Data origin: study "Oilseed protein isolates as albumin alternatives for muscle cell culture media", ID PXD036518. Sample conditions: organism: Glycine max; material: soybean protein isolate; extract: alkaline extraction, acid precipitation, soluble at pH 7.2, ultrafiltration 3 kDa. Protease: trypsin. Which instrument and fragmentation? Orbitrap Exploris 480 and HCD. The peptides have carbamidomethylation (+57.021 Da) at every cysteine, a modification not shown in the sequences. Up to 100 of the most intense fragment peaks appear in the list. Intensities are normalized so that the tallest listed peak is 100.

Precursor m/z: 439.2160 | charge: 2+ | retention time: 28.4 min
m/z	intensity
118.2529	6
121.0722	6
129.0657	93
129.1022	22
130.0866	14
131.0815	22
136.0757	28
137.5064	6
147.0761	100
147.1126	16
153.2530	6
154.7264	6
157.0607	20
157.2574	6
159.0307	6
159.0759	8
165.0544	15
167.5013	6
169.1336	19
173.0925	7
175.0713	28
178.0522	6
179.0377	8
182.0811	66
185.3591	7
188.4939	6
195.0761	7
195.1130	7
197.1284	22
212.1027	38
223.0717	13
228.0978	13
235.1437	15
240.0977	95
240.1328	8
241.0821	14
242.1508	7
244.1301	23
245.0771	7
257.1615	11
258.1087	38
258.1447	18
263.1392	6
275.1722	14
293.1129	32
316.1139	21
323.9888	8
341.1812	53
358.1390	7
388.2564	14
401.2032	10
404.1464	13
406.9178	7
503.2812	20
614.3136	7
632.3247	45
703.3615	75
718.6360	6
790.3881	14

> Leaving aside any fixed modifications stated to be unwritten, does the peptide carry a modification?
No.

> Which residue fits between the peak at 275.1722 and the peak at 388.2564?
Between the peaks lies a gap of 113.0842, matching leucine or isoleucine (L/I), for which the residue mass is 113.0841.

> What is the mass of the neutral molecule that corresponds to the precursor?
The calculation (m/z − 1.00728) × 2 returns 876.417 Da.

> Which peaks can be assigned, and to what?
147.1126 y1 +K, 275.1722 y2 +Q, 388.2564 y3 +L, 503.2812 y4 +D, 632.3247 y5 +E, 703.3615 y6 +A, 790.3881 y7 +S, 175.0713 b2 +SS, 129.1022 y1-H2O, 130.0866 y1-NH3, 257.1615 y2-H2O, 258.1447 y2-NH3, 614.3136 y5-H2O, 157.0607 b2-H2O, 228.0978 b3-H2O, 147.0761 a2, 316.1139 AED internal

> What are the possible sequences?
SSAEDLQK [99%]